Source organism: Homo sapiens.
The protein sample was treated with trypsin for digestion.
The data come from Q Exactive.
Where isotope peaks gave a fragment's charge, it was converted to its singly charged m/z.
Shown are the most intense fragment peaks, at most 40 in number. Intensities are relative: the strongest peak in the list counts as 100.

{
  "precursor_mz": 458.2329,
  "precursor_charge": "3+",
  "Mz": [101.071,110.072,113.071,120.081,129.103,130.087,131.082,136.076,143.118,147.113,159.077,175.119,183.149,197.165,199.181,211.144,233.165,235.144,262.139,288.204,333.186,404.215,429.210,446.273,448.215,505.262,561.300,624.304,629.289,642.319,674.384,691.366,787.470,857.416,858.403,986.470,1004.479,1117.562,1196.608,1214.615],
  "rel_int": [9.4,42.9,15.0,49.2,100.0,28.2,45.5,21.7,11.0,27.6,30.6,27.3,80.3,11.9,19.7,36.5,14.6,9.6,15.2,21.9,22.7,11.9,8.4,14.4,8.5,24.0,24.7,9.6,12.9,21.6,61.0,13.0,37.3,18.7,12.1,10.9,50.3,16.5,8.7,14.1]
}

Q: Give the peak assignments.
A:
147.113  y(1)
262.139  y(2)
404.215  y(4)
505.262  y(5)
642.319  y(6)
857.416  y(8)
429.210  y(8)^2
1004.479  y(9)
1117.562  y(10)
1214.615  y(11)
159.077  b(2)
129.103  y(1)-H2O
130.087  y(1)-NH3
624.304  y(6)-H2O
986.470  y(9)-H2O
1196.608  y(11)-H2O
131.082  a(2)
183.149  PL-CO internal
211.144  PL internal
101.071  Imm-Q
110.072  Imm-H
120.081  Imm-F

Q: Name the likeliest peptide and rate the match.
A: ASPLFSQHTAADK (confidence 0.99)

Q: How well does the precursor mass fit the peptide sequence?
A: Using the theoretical m/z of 458.2334, one obtains an error of -1.0 ppm.

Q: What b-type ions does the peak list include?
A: b2.

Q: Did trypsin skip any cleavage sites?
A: No missed sites.

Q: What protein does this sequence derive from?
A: Pre-rRNA-processing protein TSR1 homolog (TSR1, Q2NL82), residues 625 to 637.